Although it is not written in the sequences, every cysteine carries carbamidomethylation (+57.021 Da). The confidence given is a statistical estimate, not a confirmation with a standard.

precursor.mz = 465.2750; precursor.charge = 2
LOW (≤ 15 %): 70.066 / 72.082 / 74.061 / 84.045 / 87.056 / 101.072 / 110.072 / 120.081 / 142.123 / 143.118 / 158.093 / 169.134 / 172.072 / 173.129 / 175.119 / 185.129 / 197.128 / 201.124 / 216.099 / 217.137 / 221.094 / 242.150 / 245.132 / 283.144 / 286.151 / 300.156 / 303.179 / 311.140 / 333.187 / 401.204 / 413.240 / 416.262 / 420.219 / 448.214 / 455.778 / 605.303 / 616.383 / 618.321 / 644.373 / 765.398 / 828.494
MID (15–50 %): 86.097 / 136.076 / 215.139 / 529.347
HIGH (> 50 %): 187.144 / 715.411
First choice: TIADIIQR
ID confidence: 99%
Could also be: n/a
Chemical formula: C40H72N12O13
Precursor mass error: +1.4 ppm
Intensity explained: 75%
Bonds covered: 7 of 7
Precursor neutral mass: 928.535 Da
Order taken from the database: none
Peak identities: y1 +R = 175.119; y2 +Q = 303.179; y3 +I = 416.262; y4 +I = 529.347; y5 +D = 644.373; y6 +A = 715.411; y7 +I = 828.494; b2 +TI = 215.139; b4 +AD = 401.204; y1-17 = 158.093; y2-17 = 286.151; b2-18 = 197.128; a1 = 74.061; a2 = 187.144; internal IA = 185.129; internal IQ = 242.150; internal IAD = 300.156; internal IADI = 413.240; immonium Q-17 = 84.045; immonium L/I = 86.097; immonium Q = 101.072

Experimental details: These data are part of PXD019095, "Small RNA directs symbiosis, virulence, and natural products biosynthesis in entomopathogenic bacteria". Species of origin: Photorhabdus laumondii. The peptides come from proteins digested with trypsin. Tandem mass spectra were obtained on Q Exactive.